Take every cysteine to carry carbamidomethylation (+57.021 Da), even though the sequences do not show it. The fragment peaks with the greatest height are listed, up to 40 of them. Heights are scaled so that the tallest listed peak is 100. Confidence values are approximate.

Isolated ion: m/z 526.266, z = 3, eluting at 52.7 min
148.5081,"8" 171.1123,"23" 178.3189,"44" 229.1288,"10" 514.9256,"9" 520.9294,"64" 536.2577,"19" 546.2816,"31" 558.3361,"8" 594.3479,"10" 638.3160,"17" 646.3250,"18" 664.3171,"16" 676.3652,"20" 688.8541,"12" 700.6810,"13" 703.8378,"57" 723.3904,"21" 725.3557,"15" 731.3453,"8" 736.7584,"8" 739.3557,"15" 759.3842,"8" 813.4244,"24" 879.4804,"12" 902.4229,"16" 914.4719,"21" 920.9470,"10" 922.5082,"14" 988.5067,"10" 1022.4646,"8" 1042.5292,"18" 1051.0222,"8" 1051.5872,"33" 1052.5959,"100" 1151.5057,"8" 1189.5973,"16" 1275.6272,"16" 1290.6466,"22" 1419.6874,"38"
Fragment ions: 646.3250 y10(2+), 703.8378 y11(2+) +D, 739.3557 y12(2+) +A, 536.2577 z4, 664.3171 z5 +Q, 902.4229 z7 +HT, 1275.6272 z10 +YPI, 638.3160 z10(2+), 731.3453 z12(2+) +AD, 171.1123 b2 +VA, 676.3652 c6, 813.4244 c7 +H, 914.4719 c8 +T, 1042.5292 c9 +Q, 1189.5973 c10 +F, 1290.6466 c11 +T, 1419.6874 c12 +E
Putative IDs:
  VADYPIHTQFTER - 0.99
Modified residues: none
Monoisotopic mass: 1575.7682 Da
Cleavages seen: 10 of 12
Observed mass: 1575.776 Da

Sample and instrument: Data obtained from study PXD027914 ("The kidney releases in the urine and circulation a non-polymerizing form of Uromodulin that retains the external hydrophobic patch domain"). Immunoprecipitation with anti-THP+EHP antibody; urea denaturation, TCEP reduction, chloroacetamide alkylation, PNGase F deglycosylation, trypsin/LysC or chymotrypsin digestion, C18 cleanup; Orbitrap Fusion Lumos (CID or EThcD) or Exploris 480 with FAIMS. Sample conditions: organism: Homo sapiens; method: Orbitrap Fusion Lumos, trypsin digest, EThcD. The protein sample was treated with trypsin for digestion. The peptide ions were fragmented by EThcD.